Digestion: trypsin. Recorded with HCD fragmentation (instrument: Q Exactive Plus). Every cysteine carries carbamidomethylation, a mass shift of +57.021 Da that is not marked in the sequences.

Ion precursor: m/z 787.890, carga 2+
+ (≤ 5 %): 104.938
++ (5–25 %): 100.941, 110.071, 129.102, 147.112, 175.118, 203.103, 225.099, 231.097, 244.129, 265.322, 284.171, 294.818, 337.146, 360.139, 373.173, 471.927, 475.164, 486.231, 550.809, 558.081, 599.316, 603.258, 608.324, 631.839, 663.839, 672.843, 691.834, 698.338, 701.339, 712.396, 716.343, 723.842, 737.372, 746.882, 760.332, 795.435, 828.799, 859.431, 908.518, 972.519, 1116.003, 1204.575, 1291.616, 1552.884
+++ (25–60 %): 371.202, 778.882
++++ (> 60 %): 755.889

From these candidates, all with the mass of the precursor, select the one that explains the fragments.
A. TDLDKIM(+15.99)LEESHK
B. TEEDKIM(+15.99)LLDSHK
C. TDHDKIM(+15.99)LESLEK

Which one? B, TEEDKIM(+15.99)LLDSHK. How many b and y ions does each candidate match? 6 for A, 19 for B and 2 for C.

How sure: secure
Peak annotations:
147.112	y1
284.171	y2
371.202	y3
486.231	y4
599.316	y5
712.396	y6
859.431	y7
972.519	y8
550.809	y9++
608.324	y10++
672.843	y11++
737.372	y12++
231.097	b2
360.139	b3
475.164	b4
603.258	b5
716.343	b6
1204.575	b10
1291.616	b11
129.102	y1-H2O
795.435	y7-CH4SO
908.518	y8-CH4SO
663.839	y11-H2O++
698.338	b6-H2O
203.103	a2
755.889	p-CH4SO++
778.882	p-H2O++
225.099	int SH
244.129	int DK
373.173	int EDK
110.071	imm H